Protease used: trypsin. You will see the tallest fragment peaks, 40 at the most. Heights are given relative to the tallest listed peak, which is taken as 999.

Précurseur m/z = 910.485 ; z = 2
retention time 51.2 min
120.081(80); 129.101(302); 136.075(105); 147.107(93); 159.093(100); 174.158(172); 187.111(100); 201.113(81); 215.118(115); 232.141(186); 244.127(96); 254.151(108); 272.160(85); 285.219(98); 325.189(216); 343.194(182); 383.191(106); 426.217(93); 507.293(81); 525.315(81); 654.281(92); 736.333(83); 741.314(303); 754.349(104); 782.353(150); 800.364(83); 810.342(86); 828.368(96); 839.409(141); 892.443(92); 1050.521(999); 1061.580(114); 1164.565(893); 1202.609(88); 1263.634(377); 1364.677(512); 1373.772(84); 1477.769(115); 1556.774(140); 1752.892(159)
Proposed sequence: GITALTVNPLVSGSYDGR 0.99
Mods: none
Explained intensity: 59%
Cleavages seen: 9 of 17
Observed mass: 1818.955 Da
Residues whose order the peaks leave open: G1-T3, P9-V11, G13-D16, G17-R18
What each peak is:
120.081(80) "?"; 129.101(302) "?"; 136.075(105) "immonium Y"; 147.107(93) "?"; 159.093(100) "?"; 174.158(172) "?"; 187.111(100) "?"; 201.113(81) "?"; 215.118(115) "?"; 232.141(186) "y(2)+"; 244.127(96) "int VSG"; 254.151(108) "b(3)-H2O+"; 272.160(85) "b(3)+"; 285.219(98) "?"; 325.189(216) "b(4)-H2O+"; 343.194(182) "b(4)+"; 383.191(106) "?"; 426.217(93) "?"; 507.293(81) "?"; 525.315(81) "?"; 654.281(92) "y(6)+"; 736.333(83) "?"; 741.314(303) "y(7)+"; 754.349(104) "?"; 782.353(150) "?"; 800.364(83) "?"; 810.342(86) "?"; 828.368(96) "?"; 839.409(141) "?"; 892.443(92) "?"; 1050.521(999) "y(10)+"; 1061.580(114) "?"; 1164.565(893) "y(11)+"; 1202.609(88) "?"; 1263.634(377) "y(12)+"; 1364.677(512) "y(13)+"; 1373.772(84) "?"; 1477.769(115) "y(14)+"; 1556.774(140) "?"; 1752.892(159) "?"